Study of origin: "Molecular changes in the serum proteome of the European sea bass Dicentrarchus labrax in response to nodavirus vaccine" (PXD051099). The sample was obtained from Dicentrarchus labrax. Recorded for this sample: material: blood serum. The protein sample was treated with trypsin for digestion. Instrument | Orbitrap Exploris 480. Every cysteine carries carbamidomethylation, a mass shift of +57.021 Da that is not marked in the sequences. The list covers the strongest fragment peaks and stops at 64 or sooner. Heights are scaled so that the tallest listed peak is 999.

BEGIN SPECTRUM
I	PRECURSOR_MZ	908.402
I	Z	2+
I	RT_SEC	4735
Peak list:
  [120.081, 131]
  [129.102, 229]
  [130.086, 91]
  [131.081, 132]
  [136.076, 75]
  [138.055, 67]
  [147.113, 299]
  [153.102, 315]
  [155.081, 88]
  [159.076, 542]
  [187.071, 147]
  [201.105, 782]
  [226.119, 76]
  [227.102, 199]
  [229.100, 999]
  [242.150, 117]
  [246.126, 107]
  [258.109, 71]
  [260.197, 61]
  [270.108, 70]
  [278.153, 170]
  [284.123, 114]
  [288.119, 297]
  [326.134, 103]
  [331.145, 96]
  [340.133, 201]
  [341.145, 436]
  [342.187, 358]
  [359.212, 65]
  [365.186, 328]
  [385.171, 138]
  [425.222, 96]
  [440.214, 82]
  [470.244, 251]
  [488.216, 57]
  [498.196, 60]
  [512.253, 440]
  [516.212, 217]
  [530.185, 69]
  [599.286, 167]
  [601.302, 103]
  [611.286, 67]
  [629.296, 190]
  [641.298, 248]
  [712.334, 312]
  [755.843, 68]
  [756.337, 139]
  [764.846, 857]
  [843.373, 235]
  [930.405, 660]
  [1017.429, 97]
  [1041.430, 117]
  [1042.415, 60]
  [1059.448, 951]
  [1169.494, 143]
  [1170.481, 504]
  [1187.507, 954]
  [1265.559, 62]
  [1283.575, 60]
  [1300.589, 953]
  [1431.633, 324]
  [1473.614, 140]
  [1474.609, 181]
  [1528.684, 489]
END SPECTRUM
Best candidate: TGEPMLQESMAEFSMK (near certain)
Mods: none | Calculated monoisotopic mass: 1814.7889 Da | Matched intensity: 85% | Cleavages seen: 14 of 15 | Precursor neutral mass: 1814.789 Da | Order taken from the database: T1-G2
Fragment ions:
229.100,internal PM
1187.507,y10
1300.589,y11
1059.448,y9
764.846,y13^2
201.105,internal PM-28
930.405,y8
159.076,b2
1170.481,y10-17
1528.684,y13
512.253,y4
342.187,internal PML
365.186,y3
1431.633,y12
712.334,y6
147.113,y1
288.119,b3
470.244,internal PMLQ
641.298,y5
843.373,y7
129.102,y1-18
516.212,b5
227.102,internal EP
629.296,b6
278.153,y2
599.286,internal PMLQE
187.071,internal GE
1169.494,y10-18
756.337,y13-17^2
385.171,b4
131.081,a2
120.081,immonium F
1041.430,y9-18
242.150,internal LQ
284.123,internal GEP
601.302,a6
130.086,y1-17
258.109,internal QE
270.108,b3-18
755.843,y13-18^2
611.286,b6-18
1042.415,y9-17
498.196,b5-18
1283.575,y11-17
488.216,a5